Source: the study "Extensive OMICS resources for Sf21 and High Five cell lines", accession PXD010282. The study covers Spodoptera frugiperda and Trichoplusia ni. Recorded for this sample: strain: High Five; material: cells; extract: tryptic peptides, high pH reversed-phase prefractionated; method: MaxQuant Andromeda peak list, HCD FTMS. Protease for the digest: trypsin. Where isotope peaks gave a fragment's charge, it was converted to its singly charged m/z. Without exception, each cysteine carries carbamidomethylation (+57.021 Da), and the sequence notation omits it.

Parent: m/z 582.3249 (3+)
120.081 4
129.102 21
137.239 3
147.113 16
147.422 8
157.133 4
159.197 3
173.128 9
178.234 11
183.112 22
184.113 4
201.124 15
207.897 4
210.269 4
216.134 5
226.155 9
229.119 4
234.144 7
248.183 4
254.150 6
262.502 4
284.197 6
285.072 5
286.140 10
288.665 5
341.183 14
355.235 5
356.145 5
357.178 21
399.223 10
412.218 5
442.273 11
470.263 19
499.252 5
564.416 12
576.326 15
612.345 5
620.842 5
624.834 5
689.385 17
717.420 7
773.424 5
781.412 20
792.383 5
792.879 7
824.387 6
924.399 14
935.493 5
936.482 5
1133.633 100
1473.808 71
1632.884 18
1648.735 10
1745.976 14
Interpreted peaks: 147.113 = y1 | 234.144 = y2 | 1133.633 = y10 | 624.834 = y11++ | 1473.808 = y13 | 201.124 = b2 | 129.102 = y1-H2O | 216.134 = y2-H2O | 183.112 = b2-H2O | 254.150 = b3-H2O | 173.128 = a2 | 576.326 = precursor-H2O+++ | 226.155 = int PK | 341.183 = int PKD | 412.218 = int APKD | 120.081 = imm. F | 184.113 = b2-H2O 13C
Interpretation: ISAPKDPSADRFILSK [very likely]
PTMs: none | Error: +0.5 ppm | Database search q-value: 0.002 | Organism: Trichoplusia ni | Neutral mass: 1743.953 Da | Order not shown by the fragments: I1-S2, P4-K5, P7-L14